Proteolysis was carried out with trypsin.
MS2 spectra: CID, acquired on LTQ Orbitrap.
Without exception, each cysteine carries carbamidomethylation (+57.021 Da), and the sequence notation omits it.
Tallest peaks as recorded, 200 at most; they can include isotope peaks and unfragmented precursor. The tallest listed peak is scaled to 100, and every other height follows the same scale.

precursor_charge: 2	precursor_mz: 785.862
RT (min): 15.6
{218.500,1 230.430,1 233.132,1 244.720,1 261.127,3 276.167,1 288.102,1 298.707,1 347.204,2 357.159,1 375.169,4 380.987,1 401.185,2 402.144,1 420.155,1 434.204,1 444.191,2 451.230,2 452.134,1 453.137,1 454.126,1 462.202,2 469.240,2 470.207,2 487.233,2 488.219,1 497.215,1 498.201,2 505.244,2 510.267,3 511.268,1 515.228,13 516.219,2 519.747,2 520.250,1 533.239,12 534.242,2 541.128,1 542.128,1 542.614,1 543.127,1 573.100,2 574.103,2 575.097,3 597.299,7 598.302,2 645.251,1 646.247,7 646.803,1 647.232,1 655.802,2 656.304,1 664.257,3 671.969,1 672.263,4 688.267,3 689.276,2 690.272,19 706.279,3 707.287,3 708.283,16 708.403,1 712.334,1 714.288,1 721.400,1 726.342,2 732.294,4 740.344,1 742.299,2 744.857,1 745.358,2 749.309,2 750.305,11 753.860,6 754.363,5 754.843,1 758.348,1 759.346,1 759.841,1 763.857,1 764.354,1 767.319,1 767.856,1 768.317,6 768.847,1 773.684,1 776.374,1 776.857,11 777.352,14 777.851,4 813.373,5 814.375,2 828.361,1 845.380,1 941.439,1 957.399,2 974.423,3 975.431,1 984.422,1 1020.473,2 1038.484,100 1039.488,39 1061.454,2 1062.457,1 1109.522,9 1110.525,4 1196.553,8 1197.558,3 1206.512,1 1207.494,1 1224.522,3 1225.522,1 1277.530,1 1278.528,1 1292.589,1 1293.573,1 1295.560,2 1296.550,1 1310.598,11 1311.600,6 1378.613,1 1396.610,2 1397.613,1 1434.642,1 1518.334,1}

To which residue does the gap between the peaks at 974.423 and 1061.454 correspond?
The two peaks differ by 87.031; this matches serine (S), residue mass 87.032.

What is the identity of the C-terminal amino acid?
Residue: arginine (R).

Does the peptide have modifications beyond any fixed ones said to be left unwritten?
Yes, it bears oxidation on M1.

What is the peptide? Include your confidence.
M(ox)INSAPQSESYATR [0.99]

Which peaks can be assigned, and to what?
ion	m/z
a2	233.132
b2	261.127
y2	276.167
y3	347.204
b3-H2O	357.159
b3	375.169
a4	434.204
b4-H2O	444.191
b4	462.202
b5-CH4SO	469.240
a5	505.244
y4	510.267
y4 iso1	511.268
b5-H2O	515.228
y9++	519.747
y9++ iso1	520.250
b5	533.239
b5 iso1	534.242
y5	597.299
y5 iso1	598.302
y12-H2O++	646.803
y12++	655.802
y12++ iso1	656.304
y6	726.342
b7-H2O	740.344
p-CH4SO++	753.860
p-CH4SO++ iso1	754.363
b7	758.348
b7 iso1	759.346
p-H2O++	776.857
p-NH3++	777.352
p-NH3++ iso1	777.851
y7	813.373
y7 iso1	814.375
b8-NH3	828.361
b8	845.380
y8	941.439
b9-NH3	957.399
b9	974.423
b9 iso1	975.431
y9-H2O	1020.473
y9	1038.484
y9 iso1	1039.488
b10	1061.454
b10 iso1	1062.457
y10	1109.522
y10 iso1	1110.525
y11	1196.553
y11 iso1	1197.558
b11-H2O	1206.512
b11-NH3	1207.494
b11	1224.522
b11 iso1	1225.522
b12-NH3	1278.528
y12-H2O	1292.589
y12-NH3	1293.573
b12	1295.560
y12	1310.598
y12 iso1	1311.600
b13	1396.610
b13 iso1	1397.613

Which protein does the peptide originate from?
Glycerol kinase (glpK, P63741), residues 321 to 334.